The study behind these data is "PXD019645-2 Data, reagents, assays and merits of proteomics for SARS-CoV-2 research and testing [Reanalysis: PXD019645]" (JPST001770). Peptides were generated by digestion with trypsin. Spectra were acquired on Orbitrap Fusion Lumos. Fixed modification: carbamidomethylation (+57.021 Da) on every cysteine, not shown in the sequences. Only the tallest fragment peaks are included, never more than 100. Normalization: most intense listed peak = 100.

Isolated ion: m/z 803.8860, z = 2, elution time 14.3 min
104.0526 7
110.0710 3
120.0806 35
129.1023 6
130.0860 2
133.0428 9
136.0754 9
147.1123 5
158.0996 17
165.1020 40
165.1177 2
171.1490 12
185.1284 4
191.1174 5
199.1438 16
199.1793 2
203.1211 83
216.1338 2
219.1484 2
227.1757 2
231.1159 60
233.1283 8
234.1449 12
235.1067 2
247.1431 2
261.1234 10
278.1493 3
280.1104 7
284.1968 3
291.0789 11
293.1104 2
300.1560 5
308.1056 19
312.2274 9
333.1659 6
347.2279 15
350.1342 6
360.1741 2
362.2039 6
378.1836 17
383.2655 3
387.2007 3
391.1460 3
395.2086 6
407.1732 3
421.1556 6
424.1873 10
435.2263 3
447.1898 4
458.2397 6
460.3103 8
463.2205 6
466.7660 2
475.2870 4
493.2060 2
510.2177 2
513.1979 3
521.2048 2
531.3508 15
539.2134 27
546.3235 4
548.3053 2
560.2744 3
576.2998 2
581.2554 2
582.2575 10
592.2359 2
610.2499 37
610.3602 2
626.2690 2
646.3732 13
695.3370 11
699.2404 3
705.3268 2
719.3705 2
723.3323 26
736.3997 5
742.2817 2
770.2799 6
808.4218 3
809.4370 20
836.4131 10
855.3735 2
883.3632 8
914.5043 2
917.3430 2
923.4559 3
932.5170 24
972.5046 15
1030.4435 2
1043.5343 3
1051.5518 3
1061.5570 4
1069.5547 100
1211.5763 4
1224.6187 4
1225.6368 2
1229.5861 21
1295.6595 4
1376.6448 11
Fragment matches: y1 at 147.1123; y2 at 234.1449; y3 at 347.2279; y4 at 460.3103; y5 at 531.3508; y6 at 646.3732; y7 at 809.4370; y8 at 972.5046; y9 at 1069.5547; y10 at 1229.5861; y11 at 1376.6448; b2 at 231.1159; b3 at 378.1836; y1-H2O at 129.1023; y1-NH3 at 130.0860; y2-H2O at 216.1338; y9-H2O at 1051.5518; y10-H2O at 1211.5763; b3-H2O at 360.1741; a2 at 203.1211; internal AI at 185.1284; internal IL-CO at 199.1793; internal VF-CO at 219.1484; internal IL at 227.1757; internal PY-CO at 233.1283; internal VF at 247.1431; internal PY at 261.1234; internal FC-CO at 280.1104; internal DAI at 300.1560; internal FC at 308.1056; internal YDA at 350.1342; internal VFC at 407.1732; internal CPY at 421.1556; internal PYY at 424.1873; internal YDAI at 463.2205; internal YYDA at 513.1979; internal PYYD at 539.2134; internal PYYDA at 610.2499; internal PYYDAI at 723.3323; M immonium at 104.0526; F immonium at 120.0806; C(cam) immonium at 133.0428; Y immonium at 136.0754
Best candidate: MVFCPYYDAILSK (99%)
Chemical formula: C75H111N15O20S2 | Calculated mass: 1605.7571 Da | Cleavages seen: 11 of 12 | Observed mass: 1605.757 Da | Order not shown by the fragments: M1-V2